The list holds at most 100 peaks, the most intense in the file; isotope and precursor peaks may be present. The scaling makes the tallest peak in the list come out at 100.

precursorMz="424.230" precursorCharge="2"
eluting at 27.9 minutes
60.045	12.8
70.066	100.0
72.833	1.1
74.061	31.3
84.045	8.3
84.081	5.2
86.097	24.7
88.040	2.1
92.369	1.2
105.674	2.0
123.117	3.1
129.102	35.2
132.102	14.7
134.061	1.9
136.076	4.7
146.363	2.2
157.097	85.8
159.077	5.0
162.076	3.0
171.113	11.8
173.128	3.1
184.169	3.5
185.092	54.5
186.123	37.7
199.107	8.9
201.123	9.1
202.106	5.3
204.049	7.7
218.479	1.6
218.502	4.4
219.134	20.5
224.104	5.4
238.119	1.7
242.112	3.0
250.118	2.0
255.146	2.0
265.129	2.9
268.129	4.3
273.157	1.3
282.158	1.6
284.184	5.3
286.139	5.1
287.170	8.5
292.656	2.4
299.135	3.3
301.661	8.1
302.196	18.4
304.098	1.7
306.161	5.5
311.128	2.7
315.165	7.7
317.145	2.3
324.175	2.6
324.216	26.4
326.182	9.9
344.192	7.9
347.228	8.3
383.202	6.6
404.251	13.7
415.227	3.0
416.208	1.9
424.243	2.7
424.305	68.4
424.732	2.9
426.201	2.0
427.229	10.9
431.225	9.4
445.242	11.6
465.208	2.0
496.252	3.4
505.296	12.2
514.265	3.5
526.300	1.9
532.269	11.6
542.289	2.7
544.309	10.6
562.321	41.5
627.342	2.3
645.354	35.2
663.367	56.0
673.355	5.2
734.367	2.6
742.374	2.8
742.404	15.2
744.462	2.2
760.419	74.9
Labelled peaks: y1 = 132.102; y2 = 219.134; y3 = 347.228; y4 = 404.251; y5 = 505.296; y6 = 562.321; y7 = 663.367; y8 = 760.419; b2 = 185.092; b3 = 286.139; b7++ = 315.165; y2-H2O = 201.123; y6-H2O = 544.309; y7-H2O = 645.354; y8-H2O = 742.404; b3-H2O = 268.129; b5-H2O = 426.201; b7-H2O++ = 306.161; a1 = 60.045; a2 = 157.097; parent-H2O++ = 415.227; TG internal = 159.077; PT-CO internal = 171.113; GK internal = 186.123; PT internal = 199.107; GKS-H2O internal = 255.146; GKS internal = 273.157; TGK internal = 287.170; TGTG internal = 317.145; GTGK internal = 344.192; PTGTGK internal = 542.289; imm P = 70.066; imm T = 74.061; imm K-NH3 = 84.081; imm L/I = 86.097
Call: SPTGTGKSL - 0.99
Modifications: none
Formula: C35H62N10O14
Precursor neutral mass: 846.445 Da
Residues whose order the peaks leave open: none

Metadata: The material is from Homo sapiens. Sample details: extract: MHC class I immunoprecipitated peptides. These are peptides measured without any protease digest. Instrument: orbitrap.